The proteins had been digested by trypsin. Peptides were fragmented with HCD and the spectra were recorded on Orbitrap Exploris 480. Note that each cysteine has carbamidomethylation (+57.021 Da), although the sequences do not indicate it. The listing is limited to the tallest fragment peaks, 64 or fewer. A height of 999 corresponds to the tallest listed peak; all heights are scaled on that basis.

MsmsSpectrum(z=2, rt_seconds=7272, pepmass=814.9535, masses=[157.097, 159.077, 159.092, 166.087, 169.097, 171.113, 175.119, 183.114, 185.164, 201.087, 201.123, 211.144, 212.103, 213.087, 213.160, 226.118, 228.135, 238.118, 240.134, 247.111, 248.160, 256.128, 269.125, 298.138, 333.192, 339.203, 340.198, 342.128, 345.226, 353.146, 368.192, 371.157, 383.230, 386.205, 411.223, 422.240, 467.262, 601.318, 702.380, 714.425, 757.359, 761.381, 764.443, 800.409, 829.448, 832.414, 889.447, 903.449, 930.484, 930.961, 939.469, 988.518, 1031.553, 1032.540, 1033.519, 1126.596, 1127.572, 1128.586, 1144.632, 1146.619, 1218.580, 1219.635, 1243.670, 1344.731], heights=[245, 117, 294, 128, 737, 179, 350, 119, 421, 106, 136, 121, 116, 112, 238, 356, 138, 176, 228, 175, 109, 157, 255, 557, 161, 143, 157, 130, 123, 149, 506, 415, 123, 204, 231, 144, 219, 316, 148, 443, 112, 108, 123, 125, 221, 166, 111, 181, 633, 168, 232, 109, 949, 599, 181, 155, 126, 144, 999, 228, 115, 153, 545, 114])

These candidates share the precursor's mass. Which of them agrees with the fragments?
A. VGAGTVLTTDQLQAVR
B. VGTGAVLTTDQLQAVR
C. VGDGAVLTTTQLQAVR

A, VGAGTVLTTDQLQAVR.

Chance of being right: 0.99
Labelled peaks: [(157.10, "b2"), (175.12, "y1"), (228.14, "b3"), (345.23, "y3"), (368.19, "b5-H2O"), (386.21, "b5"), (467.26, "b6-H2O"), (714.43, "y6"), (829.45, "y7"), (930.48, "y8"), (1031.55, "y9"), (1144.63, "y10"), (1344.73, "y12")]